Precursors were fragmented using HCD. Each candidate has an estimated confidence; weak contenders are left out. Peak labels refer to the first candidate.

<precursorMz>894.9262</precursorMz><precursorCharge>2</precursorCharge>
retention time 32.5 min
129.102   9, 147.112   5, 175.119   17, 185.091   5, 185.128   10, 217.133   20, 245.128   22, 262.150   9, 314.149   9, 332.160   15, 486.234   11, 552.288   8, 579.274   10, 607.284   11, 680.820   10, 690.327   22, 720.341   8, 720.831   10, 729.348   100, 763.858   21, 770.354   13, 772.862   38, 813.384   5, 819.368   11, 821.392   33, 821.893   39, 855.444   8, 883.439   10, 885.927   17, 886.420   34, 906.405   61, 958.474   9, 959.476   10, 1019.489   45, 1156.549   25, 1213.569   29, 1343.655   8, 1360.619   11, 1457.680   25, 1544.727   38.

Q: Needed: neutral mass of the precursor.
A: 1787.838 Da, the result of (m/z minus 1.00728) times 2.

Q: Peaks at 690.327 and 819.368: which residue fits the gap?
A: The two peaks differ by 129.041; this matches glutamate (E), residue mass 129.043.

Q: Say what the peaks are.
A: y1 +R = 175.119, y2 +S = 262.150, y4 +SH = 486.234, y6 +GF = 690.327, y7 +E = 819.368, y8 +S = 906.405, y9 +L = 1019.489, y11 +GH = 1213.569, y11++ = 607.284, y12 +F = 1360.619, y12++ = 680.820, y13 +P = 1457.680, y13++ = 729.348, y14 +S = 1544.727, y14++ = 772.862, y15++ +P = 821.392, b2 +FP = 245.128, b3 +S = 332.160, b7 = 770.354, b8 +L = 883.439, b11 +SEG = 1156.549, y13-H2O++ = 720.341, y13-NH3++ = 720.831, y14-H2O++ = 763.858, b3-H2O = 314.149, a2 = 217.133, a8 = 855.444, precursor-H2O++ = 885.927, precursor-NH3++ = 886.420, internal PS = 185.091, internal PFGHL = 552.288, y15++ 13C = 821.893

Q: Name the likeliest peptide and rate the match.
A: FPSPFGHLSEGFSHSR, secure, 99%

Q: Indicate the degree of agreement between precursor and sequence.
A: We calculate m/z 894.9263, so the error is -0.1 ppm.

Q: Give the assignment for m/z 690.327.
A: The peak at m/z 690.327 is y6: the last 6 residues (GFSHSR), charge 1+.

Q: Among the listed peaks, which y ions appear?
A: y1, y2, y4, y6, y7, y8, y9, y11, y12, y13, y14 and y15.

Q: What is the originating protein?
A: Sequestosome-1 (SQSTM1, Q13501), residues 168 to 183.